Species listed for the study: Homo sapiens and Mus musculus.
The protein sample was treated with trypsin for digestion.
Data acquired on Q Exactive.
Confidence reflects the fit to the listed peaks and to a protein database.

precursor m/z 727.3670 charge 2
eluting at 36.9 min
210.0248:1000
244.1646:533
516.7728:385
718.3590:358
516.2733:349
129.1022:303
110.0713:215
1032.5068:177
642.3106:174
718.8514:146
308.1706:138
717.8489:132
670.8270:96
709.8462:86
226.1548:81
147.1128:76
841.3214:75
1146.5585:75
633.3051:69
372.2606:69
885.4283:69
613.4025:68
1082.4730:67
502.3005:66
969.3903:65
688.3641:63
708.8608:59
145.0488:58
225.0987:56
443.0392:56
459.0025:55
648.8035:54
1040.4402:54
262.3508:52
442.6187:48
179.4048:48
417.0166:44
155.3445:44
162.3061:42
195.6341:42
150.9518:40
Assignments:
- 147.1128: y1 +K
- 244.1646: y2 +P
- 372.2606: y3 +K
- 613.4025: y5 +QL
- 1146.5585: y10
- 642.3106: y11^2+ +H
- 670.8270: y12^2+ +G
- 308.1706: b3 +LGH
- 841.3214: b8
- 969.3903: b9 +Q
- 1082.4730: b10 +L
- 129.1022: y1-H2O
- 226.1548: y2-H2O
- 633.3051: y11-H2O^2+
- 718.3590: precursor-H2O^2+
- 718.8514: precursor-NH3^2+
- 110.0713: immonium H
First choice: LGHSDSEDQLKPK
Confidence: secure
Chemical formula: C61H100N18O23
Calculated monoisotopic mass: 1452.7209 Da
Intensity explained: 46%
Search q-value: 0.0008
Observed mass: 1452.719 Da
Residues whose order the peaks leave open: S4-D8